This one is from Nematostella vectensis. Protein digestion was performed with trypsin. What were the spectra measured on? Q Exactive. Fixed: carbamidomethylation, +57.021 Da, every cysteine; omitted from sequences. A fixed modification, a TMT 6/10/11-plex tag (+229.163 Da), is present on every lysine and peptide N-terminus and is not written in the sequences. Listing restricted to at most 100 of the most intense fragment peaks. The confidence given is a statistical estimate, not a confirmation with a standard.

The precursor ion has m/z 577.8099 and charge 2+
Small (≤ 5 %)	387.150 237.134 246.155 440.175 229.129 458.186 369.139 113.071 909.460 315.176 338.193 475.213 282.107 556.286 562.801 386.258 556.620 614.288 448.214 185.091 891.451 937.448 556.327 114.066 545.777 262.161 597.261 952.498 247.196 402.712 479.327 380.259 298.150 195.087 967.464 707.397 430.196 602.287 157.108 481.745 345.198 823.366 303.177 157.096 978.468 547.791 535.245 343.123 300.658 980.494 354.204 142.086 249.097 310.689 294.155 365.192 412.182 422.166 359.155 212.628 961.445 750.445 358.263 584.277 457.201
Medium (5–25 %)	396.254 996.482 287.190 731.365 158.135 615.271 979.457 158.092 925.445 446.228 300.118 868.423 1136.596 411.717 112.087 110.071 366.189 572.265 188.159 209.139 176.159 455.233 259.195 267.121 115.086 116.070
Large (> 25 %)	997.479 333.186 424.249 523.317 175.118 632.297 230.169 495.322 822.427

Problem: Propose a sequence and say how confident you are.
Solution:
1. GHVPSDSAR [99%]

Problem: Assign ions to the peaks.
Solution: 110.071 imm H; 112.087 imm R-NH3; 157.096 int PS-CO; 157.108 y_1-H2O; 158.092 y_1-NH3; 175.118 y_1; 185.091 int PS; 209.139 int HV-CO; 229.129 y_2-NH3; 230.169 intact tag; 237.134 int HV; 246.155 y_2; 259.195 a_1; 282.107 int PSD-H2O; 287.190 b_1; 300.118 int PSD; 310.689 b_4++; 315.176 y_3-H2O; 333.186 y_3; 345.198 b_5-H2O++; 354.204 b_5++; 366.189 y_7++; 387.150 int PSDS; 396.254 a_2; 402.712 b_6-H2O++; 411.717 b_6++; 424.249 b_2; 446.228 b_7-H2O++; 448.214 y_4; 455.233 b_7++; 458.186 int PSDSA; 481.745 b_8-H2O++; 495.322 a_3; 523.317 b_3; 535.245 y_5; 614.288 y_6-H2O; 615.271 y_6-NH3; 632.297 y_6; 707.397 b_5; 731.365 y_7; 822.427 b_6; 868.423 y_8; 891.451 b_7-H2O; 909.460 b_7; 952.498 a_8; 980.494 b_8

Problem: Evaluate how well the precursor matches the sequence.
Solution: The calculated m/z comes out at 577.8094, for an error of +0.8 ppm.